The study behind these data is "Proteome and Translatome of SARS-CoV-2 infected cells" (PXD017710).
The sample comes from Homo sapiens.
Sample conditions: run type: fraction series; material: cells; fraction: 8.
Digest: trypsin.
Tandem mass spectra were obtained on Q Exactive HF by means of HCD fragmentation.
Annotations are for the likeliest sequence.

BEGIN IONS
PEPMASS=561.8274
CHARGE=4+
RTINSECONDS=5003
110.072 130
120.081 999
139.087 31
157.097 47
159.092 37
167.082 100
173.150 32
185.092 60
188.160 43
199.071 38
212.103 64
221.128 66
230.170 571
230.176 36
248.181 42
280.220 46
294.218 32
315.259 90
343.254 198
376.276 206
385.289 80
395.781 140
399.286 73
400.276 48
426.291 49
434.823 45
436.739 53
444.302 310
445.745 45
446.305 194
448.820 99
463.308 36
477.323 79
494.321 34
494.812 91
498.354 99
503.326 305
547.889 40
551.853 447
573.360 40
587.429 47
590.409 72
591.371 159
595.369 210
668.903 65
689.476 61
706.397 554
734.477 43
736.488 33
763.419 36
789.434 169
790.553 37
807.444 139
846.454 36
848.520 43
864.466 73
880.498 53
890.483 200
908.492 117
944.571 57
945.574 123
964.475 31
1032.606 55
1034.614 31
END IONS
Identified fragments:
y1 +K(tmt): 376.276
y3 +GK(tmt): 790.553
y3 2+: 395.781
y4 2+ +T: 446.305
y5 2+ +N: 503.326
y6 2+ +P: 551.853
y7 2+ +S: 595.369
y8 2+ +F: 668.903
b1 +(tmt)-L: 343.254
b2 +T: 444.302
b3 +F: 591.371
b4 +D: 706.397
b5 +T: 807.444
b6 +T: 908.492
y5-H2O 2+: 494.321
y5-NH3 2+: 494.812
b2-H2O: 426.291
b3-H2O: 573.360
b5-H2O: 789.434
b6-H2O: 890.483
a1: 315.259
a6: 880.498
internal-SP-CO: 157.097
internal-SP-H2O: 167.082
internal-SP: 185.092
internal-PN: 212.103
immonium F: 120.081
whole tag: 230.170
Rank 1: (tmt)-LTFDTTFSPNTGK(tmt)K(tmt)
Confidence in the match: near certain
Could also be: nothing close
Modifications: a TMT 6/10/11-plex tag on the N-terminus, a TMT 6/10/11-plex tag on K13 and a TMT 6/10/11-plex tag on K14 | Precursor mass error: +1.5 ppm | Matched intensity: 74% | Protein: Non-selective voltage-gated ion channel VDAC2 (VDAC2, P45880) | Residues whose order the peaks leave open: G12-K13